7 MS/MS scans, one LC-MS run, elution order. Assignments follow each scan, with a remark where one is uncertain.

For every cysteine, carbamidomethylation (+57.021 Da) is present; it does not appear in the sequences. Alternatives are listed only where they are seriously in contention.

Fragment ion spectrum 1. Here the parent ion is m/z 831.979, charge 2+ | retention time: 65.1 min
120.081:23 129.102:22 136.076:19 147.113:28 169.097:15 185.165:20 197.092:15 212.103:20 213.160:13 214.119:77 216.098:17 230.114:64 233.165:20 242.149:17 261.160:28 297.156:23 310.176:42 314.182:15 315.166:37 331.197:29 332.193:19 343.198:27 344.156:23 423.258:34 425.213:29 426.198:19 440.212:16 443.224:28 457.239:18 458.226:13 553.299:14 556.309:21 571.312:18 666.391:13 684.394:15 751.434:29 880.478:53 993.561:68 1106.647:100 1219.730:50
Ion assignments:
| m/z | ion |
|---|---|
| 147.113 | y1 |
| 310.176 | y2 |
| 423.258 | y3 |
| 751.434 | y6 |
| 880.478 | y7 |
| 993.561 | y8 |
| 1106.647 | y9 |
| 1219.730 | y10 |
| 214.119 | b2 |
| 315.166 | b3 |
| 443.224 | b4 |
| 556.309 | b5 |
| 129.102 | y1-H2O |
| 197.092 | b2-NH3 |
| 297.156 | b3-H2O |
| 425.213 | b4-H2O |
| 426.198 | b4-NH3 |
| 212.103 | internal-TQ-H2O |
| 216.098 | internal-NT |
| 230.114 | internal-TQ |
| 242.149 | internal-QI |
| 343.198 | internal-TQI |
| 344.156 | internal-NTQ |
| 457.239 | internal-NTQI |
| 458.226 | internal-LENT |
| 136.076 | immonium Y |
Suggested sequence: VNTQILLENTLLYK via the M+1 peak
Conf.: high, 99%
Could also be: n/a
Chemical formula: C76H128N18O23; Bond coverage: 10 of 13; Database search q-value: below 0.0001

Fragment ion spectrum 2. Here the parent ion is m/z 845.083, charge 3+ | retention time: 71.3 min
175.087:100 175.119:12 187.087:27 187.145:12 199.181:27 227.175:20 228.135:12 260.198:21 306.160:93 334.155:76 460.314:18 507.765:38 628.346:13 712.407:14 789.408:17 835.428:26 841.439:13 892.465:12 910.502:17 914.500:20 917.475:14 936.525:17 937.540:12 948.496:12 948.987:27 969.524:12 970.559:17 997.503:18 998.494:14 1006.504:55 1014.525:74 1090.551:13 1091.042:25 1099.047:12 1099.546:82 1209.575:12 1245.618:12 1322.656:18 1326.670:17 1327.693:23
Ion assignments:
| m/z | ion |
|---|---|
| 260.198 | y2 |
| 187.145 | y3²⁺ |
| 460.314 | y4 |
| 712.407 | y6 |
| 841.439 | y7 |
| 969.524 | y8 |
| 1326.670 | y11 |
| 948.496 | y16²⁺ |
| 1099.047 | y18²⁺ |
| 334.155 | b2 |
| 997.503 | y17-NH3²⁺ |
| 1090.551 | y18-NH3²⁺ |
| 306.160 | a2 |
| 1099.546 | y18²⁺ isotope |
Suggested sequence: FWWDNLDNIDEIKEHDSILK via the M+3 peak
Conf.: low, 45%
Could also be: FWWDNLDN(deam)IDEIKEHDSILK via the M+2 peak (low, 40%); FWWDN(deam)LDNIDEIKEHDSILK via the M+2 peak (very low, 5%)
Deamidation and a 13C precursor both add about 1 Da.

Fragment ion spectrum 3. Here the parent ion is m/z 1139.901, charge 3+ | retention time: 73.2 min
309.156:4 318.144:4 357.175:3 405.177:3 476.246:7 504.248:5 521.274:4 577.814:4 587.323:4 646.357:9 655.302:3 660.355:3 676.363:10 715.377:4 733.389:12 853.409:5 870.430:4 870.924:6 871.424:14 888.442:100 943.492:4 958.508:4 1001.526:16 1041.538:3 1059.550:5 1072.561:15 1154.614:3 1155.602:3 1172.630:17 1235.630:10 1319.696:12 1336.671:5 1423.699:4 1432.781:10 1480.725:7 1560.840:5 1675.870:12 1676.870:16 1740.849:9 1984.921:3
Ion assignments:
| m/z | ion |
|---|---|
| 476.246 | y4 |
| 676.363 | y6 |
| 888.442 | y8 |
| 1001.526 | y9 |
| 1072.561 | y10 |
| 1235.630 | y11 |
| 1336.671 | y12 |
| 1423.699 | y13 |
| 1480.725 | y14 |
| 1740.849 | y16 |
| 870.924 | y16²⁺ |
| 646.357 | b5 |
| 733.389 | b6 |
| 958.508 | b8 |
| 1059.550 | b9 |
| 1172.630 | b10 |
| 1319.696 | b11 |
| 660.355 | b11²⁺ |
| 1432.781 | b12 |
| 1560.840 | b14 |
| 1675.870 | b15 |
| 870.430 | y8-H2O |
| 715.377 | b6-H2O |
| 1041.538 | b9-H2O |
| 521.274 | b9-H2O²⁺ |
| 1154.614 | b10-H2O |
| 1155.602 | b10-NH3 |
| 577.814 | b10-H2O²⁺ |
| 318.144 | internal-PYG |
| 357.175 | internal-IGAD |
| 405.177 | internal-FQE |
| 587.323 | internal-PQTIF |
| 655.302 | internal-PDSLNQ |
| 871.424 | y16²⁺ isotope |
| 1676.870 | b15 isotope |
Suggested sequence: KFQELSPQTIFIGADPYGSTYAIPDSLNQSK via the M+2 peak
Conf.: fairly high, 90%
Could also be: n/a
Chemical formula: C155H235N37O50; Bond coverage: 18 of 30; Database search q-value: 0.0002

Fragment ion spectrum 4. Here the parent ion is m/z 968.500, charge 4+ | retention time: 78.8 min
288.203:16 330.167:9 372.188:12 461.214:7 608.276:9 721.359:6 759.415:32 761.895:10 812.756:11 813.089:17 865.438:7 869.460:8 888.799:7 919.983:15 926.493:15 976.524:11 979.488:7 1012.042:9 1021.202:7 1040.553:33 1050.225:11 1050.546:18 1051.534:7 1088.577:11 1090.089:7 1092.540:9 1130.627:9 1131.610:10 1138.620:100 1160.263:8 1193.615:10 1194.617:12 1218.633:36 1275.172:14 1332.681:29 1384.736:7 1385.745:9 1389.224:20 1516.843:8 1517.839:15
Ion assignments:
| m/z | ion |
|---|---|
| 288.203 | y2 |
| 761.895 | y12²⁺ |
| 869.460 | y14²⁺ |
| 919.983 | y15²⁺ |
| 976.524 | y16²⁺ |
| 1012.042 | y17²⁺ |
| 1040.553 | y18²⁺ |
| 1090.089 | y19²⁺ |
| 1138.620 | y20²⁺ |
| 759.415 | y20³⁺ |
| 1218.633 | y21²⁺ |
| 812.756 | y21³⁺ |
| 1275.172 | y22²⁺ |
| 1332.681 | y23²⁺ |
| 888.799 | y23³⁺ |
| 1389.224 | y24²⁺ |
| 926.493 | y24³⁺ |
| 1021.202 | y27³⁺ |
| 1050.225 | y28³⁺ |
| 608.276 | b5 |
| 721.359 | b6 |
| 1092.540 | b10 |
| 330.167 | internal-SEL |
| 372.188 | internal-LSGN |
| 813.089 | y21³⁺ isotope |
Suggested sequence: LFMSELSGNIIDLCPVGALTSKPYSFTARPWEIR via the M+2 peak
Conf.: fairly high, 90%
Could also be: n/a
Chemical formula: C176H274N44O50S2; Bond coverage: 16 of 33; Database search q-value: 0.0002

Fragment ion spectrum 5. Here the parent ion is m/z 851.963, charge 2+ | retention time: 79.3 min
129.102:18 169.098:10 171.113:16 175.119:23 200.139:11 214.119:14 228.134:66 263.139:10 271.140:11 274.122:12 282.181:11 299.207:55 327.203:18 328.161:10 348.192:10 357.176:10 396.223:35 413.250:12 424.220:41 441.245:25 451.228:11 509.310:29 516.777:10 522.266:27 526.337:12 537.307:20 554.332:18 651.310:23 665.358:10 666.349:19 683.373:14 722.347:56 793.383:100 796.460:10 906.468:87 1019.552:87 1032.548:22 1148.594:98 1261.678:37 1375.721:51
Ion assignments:
| m/z | ion |
|---|---|
| 175.119 | y1 |
| 451.228 | y3 |
| 522.266 | y4 |
| 651.310 | y5 |
| 722.347 | y6 |
| 793.383 | y7 |
| 906.468 | y8 |
| 1019.552 | y9 |
| 1148.594 | y10 |
| 1261.678 | y11 |
| 1375.721 | y12 |
| 171.113 | b2 |
| 228.134 | b3 |
| 327.203 | b4 |
| 441.245 | b5 |
| 554.332 | b6 |
| 683.373 | b7 |
| 796.460 | b8 |
| 424.220 | b5-NH3 |
| 537.307 | b6-NH3 |
| 665.358 | b7-H2O |
| 666.349 | b7-NH3 |
| 200.139 | a3 |
| 299.207 | a4 |
| 413.250 | a5 |
| 526.337 | a6 |
| 214.119 | internal-VN |
| 271.140 | internal-GVN |
| 328.161 | internal-GGVN |
| 357.176 | internal-NLE |
Suggested sequence: LGGVNLELLAAEAFER via the M+1 peak
Conf.: high, 99%
Could also be: n/a
Chemical formula: C76H124N20O24; Bond coverage: 13 of 15; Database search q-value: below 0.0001

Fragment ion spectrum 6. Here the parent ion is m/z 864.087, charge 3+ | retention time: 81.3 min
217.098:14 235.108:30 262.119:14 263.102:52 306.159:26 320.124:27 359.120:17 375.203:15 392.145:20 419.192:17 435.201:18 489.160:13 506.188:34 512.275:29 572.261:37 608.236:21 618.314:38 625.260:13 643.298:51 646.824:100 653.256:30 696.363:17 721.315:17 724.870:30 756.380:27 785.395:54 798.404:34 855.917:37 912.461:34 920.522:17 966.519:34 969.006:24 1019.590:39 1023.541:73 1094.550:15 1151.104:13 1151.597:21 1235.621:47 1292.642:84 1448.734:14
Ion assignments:
| m/z | ion |
|---|---|
| 306.159 | y2 |
| 435.201 | y3 |
| 572.261 | y4 |
| 643.298 | y5 |
| 756.380 | y6 |
| 966.519 | y8 |
| 1023.541 | y9 |
| 512.275 | y9²⁺ |
| 1235.621 | y11 |
| 618.314 | y11²⁺ |
| 1292.642 | y12 |
| 646.824 | y12²⁺ |
| 696.363 | y13²⁺ |
| 1448.734 | y14 |
| 724.870 | y14²⁺ |
| 798.404 | y15²⁺ |
| 855.917 | y16²⁺ |
| 912.461 | y17²⁺ |
| 969.006 | y18²⁺ |
| 263.102 | b2 |
| 392.145 | b3 |
| 506.188 | b4 |
| 653.256 | b5 |
| 489.160 | b4-NH3 |
| 235.108 | a2 |
| 625.260 | a5 |
| 262.119 | internal-NF |
| 320.124 | internal-DFG |
| 359.120 | internal-DEN |
| 375.203 | internal-NFL |
| 419.192 | internal-DFGV |
Suggested sequence: FDENFLIDFGVGPDGPLLAHEMR via the M+1 peak
Conf.: high, 99%
Could also be: n/a
Chemical formula: C118H173N29O35S; Bond coverage: 18 of 22; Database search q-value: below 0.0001

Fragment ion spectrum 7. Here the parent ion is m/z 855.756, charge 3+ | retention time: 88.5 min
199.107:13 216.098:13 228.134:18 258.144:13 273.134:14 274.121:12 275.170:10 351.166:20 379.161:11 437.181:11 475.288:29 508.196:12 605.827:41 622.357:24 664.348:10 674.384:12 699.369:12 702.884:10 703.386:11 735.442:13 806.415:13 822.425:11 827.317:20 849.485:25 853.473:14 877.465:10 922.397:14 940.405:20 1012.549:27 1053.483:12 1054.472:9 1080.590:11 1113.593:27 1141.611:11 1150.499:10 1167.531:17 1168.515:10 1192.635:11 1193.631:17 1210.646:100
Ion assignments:
| m/z | ion |
|---|---|
| 275.170 | y2 |
| 475.288 | y4 |
| 622.357 | y5 |
| 735.442 | y6 |
| 849.485 | y7 |
| 1012.549 | y8 |
| 1113.593 | y9 |
| 1210.646 | y10 |
| 605.827 | y10²⁺ |
| 216.098 | b3 |
| 379.161 | b4 |
| 827.317 | b8 |
| 940.405 | b9 |
| 1053.483 | b10 |
| 1167.531 | b11 |
| 258.144 | y2-NH3 |
| 1192.635 | y10-H2O |
| 1193.631 | y10-NH3 |
| 922.397 | b9-H2O |
| 1150.499 | b11-NH3 |
| 351.166 | a4 |
| 199.107 | internal-PT |
| 228.134 | internal-LN |
Suggested sequence: TGGYEGFDLLNWPTYNLFSLQK via the M+2 peak
Conf.: fairly high, 95%
Could also be: n/a
Chemical formula: C121H171N27O35; Bond coverage: 14 of 21; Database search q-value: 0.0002

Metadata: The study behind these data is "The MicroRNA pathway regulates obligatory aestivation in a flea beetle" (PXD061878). The sample analysed here came from Psylliodes chrysocephalus. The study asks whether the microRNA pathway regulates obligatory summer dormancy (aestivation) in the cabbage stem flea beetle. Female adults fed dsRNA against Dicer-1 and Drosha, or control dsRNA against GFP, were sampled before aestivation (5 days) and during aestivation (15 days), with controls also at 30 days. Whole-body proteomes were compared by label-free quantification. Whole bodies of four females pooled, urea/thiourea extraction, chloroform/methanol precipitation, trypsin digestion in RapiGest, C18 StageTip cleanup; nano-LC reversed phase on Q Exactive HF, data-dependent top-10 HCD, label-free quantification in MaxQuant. Sample conditions: material: whole body, adult females (pool of 4). For digestion, trypsin was used. Fragmentation type: HCD.